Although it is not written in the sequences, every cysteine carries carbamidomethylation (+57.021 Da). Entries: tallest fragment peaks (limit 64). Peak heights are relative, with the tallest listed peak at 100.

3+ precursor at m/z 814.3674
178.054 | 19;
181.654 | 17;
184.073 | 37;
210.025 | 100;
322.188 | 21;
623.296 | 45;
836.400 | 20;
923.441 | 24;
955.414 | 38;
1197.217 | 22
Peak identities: 184.073 -> b2-H2O, 623.296 -> y5, 836.400 -> y7, 923.441 -> y8, 955.414 -> b8
Peptide call: SNKNSFNYTSNFNSNVYNGNR (possible, 60%)
Observed mass: 2440.080 Da

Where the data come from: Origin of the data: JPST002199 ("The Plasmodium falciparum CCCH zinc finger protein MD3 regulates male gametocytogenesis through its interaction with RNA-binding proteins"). Recorded for this sample: organism: Plasmodium falciparum. Enzyme: trypsin. Spectra were acquired by HCD fragmentation.